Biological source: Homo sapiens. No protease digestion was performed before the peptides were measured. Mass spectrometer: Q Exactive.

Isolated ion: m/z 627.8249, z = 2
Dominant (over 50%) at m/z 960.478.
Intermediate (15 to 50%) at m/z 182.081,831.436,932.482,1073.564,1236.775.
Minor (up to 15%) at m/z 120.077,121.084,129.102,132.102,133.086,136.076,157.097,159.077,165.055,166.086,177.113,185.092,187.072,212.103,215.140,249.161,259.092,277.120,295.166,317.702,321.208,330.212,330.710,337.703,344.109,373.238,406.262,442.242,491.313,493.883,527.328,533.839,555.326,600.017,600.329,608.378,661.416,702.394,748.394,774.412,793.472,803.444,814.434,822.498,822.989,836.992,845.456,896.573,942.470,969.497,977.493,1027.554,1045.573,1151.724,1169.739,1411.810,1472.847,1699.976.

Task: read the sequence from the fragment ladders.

The precursor is at m/z 627.8249, its charge is 2+, and its neutral mass is 1253.635 Da.

The y series is read from the C-terminus and starts from water plus a proton (19.018):
y1 182.081: +163.063 = Y
y2 295.166: +113.085 = L/I
y? 969.497: +674.331 = a gap that this step does not resolve
From the final y ion to the whole peptide (MH+): 285.15 = maybe E + R, or V + W; order not shown

b series from the N-terminal end, starting value H+ (1.007):
b? 187.072: +186.065 = maybe W, or A + D, or E + G; order not shown
b? 442.242: +255.170 = maybe R + V; order not shown
b? 555.326: +113.084 = L/I
b? 702.394: +147.068 = F
b? 831.436: +129.042 = E
b? 960.478: +129.042 = E
b? 1073.564: +113.086 = L/I
MH+ minus water minus the last b ion: 163.07 = Y

Between the cleavages of b 187.072 and y 969.497, by the precursor mass: 99.08 = V
Between the cleavages of b 442.242 and y 969.497, by the precursor mass: 156.09 = R

The steps fix [gap 186.065]VRLFEELY, where a mass stands for residues that they leave open. Leu and Ile weigh the same, so both are written L.

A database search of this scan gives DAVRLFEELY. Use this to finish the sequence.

186.065 Da is DA, whose residues add up to 186.064.
The peptide's calculated mass is 1253.629 Da.

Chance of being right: 0.99
Explained peaks:
  182.081 y1
  295.166 y2
  969.497 y7
  187.072 b2
  442.242 b4
  555.326 b5
  702.394 b6
  831.436 b7
  960.478 b8
  1073.564 b9
  942.470 b8-H2O
  159.077 a2
  527.328 a5
  803.444 a7
  932.482 a8
  1045.573 a9
  259.092 internal-EE
  277.120 internal-FE
  136.076 imm. Y